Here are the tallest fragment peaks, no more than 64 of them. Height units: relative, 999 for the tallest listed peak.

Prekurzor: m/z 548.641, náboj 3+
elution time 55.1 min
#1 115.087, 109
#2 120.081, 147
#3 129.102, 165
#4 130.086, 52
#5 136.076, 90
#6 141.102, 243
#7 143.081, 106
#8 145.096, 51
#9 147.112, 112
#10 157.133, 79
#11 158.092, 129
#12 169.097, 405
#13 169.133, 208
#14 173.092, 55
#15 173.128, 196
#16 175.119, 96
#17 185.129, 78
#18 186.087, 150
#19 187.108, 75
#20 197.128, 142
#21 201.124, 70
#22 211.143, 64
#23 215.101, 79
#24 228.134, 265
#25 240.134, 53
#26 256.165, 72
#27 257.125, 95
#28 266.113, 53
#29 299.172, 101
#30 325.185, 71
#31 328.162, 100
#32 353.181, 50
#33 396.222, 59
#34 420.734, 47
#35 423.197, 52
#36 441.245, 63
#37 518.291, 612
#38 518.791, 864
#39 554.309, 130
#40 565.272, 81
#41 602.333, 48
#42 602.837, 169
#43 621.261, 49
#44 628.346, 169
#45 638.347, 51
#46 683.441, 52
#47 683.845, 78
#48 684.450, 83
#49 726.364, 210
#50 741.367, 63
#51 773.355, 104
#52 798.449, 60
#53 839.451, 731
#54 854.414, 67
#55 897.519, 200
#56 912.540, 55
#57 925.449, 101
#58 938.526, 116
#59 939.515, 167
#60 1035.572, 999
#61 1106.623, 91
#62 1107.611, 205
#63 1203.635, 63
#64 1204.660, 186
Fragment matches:
115.087: a_2
120.081: immonium F
143.081: b_2
158.092: y_1-NH3
175.119: y_1
240.134: int. APA
256.165: b_3
299.172: int. AIN
353.181: b_4-NH3
396.222: int. INAP
441.245: b_5
518.291: y_9²⁺
602.333: y_11²⁺
726.364: y_6
839.451: y_7
938.526: y_8
1035.572: y_9
Assignment: AAINAPAPVID[-18.0106]HGFLR
Estimated probability: 80%
Not ruled out: other [20%]

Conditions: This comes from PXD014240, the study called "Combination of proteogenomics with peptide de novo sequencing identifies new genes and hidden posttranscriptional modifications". Organism: Sordaria macrospora. Experimental condition: strain: R19027 (wild type); genotype: wild type; genome: PRJNA391581; material: mycelium; time: 7 days; medium: BMM liquid medium; method: trypsin digestion, pH 8. The proteins were cleaved with trypsin.